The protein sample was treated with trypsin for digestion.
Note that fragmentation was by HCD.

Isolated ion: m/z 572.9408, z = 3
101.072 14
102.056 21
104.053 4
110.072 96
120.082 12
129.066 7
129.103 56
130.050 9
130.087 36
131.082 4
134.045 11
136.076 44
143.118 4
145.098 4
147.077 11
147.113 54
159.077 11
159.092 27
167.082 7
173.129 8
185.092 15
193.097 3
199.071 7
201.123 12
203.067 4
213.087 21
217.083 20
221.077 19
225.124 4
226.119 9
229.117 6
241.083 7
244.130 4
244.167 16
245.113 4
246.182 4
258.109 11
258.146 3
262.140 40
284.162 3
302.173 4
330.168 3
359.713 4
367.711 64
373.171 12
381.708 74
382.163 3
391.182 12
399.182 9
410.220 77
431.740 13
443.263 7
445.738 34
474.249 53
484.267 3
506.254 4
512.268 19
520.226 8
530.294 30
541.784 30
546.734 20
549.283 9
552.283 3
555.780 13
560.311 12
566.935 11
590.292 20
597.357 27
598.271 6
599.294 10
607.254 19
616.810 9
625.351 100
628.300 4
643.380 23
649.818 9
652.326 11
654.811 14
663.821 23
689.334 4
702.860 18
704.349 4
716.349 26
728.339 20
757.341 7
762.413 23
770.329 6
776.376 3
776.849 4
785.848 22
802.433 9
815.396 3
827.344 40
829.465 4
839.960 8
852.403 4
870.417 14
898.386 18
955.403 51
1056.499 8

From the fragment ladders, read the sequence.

The precursor, m/z 572.9408 with charge state 3+, has neutral mass 1715.801 Da.

y-ion ladder, read starting at the C-terminus, from H2O plus a proton (19.018):
y1 147.113: +128.095 = K
y2 262.140: +115.027 = D
y3 391.182: +129.042 = E
y4 520.226: +129.044 = E
y5 607.254: +87.028 = S
y6 770.329: +163.075 = Y
y7 827.344: +57.015 = G
y8 898.386: +71.042 = A
y9 955.403: +57.017 = G
Step from the final y ion to the whole peptide (MH+): 761.40 = a gap that this step does not resolve

b series, read from the N-terminus, starting from a proton (1.007):
b ion 399.182: +398.175 = a gap that this step does not resolve
b ion 512.268: +113.086 = L/I
b ion 625.351: +113.083 = L/I
b ion 762.413: +137.062 = H

These steps get as far as [gap 398.175]LLHGAGYSEEDK, leaving the gaps open. Any L could be I.

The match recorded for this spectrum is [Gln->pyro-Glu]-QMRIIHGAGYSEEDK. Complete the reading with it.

- [Gln->pyro-Glu]-QMR: calculated 398.174, observed 398.175
Whole peptide: calculated 1715.794 Da, measured 1715.801.

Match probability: 0.99
Assigned peaks: [(101.072, "imm Q"), (102.056, "imm E"), (104.053, "imm M"), (110.072, "imm H"), (129.066, "GA internal"), (129.103, "y1-H2O"), (130.087, "y1-NH3"), (136.076, "imm Y"), (147.113, "y1"), (199.071, "SE-H2O internal"), (217.083, "SE internal"), (244.130, "y2-H2O"), (245.113, "y2-NH3"), (262.140, "y2"), (373.171, "y3-H2O"), (381.708, "b6²⁺"), (391.182, "y3"), (399.182, "b3"), (410.220, "b7²⁺"), (445.738, "b8²⁺"), (474.249, "b9²⁺"), (512.268, "b4"), (520.226, "y4"), (546.734, "y10²⁺"), (555.780, "b10²⁺"), (566.935, "precursor-H2O³⁺"), (590.292, "b11-H2O²⁺"), (597.357, "a5"), (599.294, "b11²⁺"), (607.254, "y5"), (625.351, "b5"), (654.811, "b12-H2O²⁺"), (663.821, "b12²⁺"), (728.339, "b13²⁺"), (762.413, "b6"), (770.329, "y6"), (776.849, "b14-H2O²⁺"), (785.848, "b14²⁺"), (827.344, "y7"), (898.386, "y8"), (955.403, "y9")]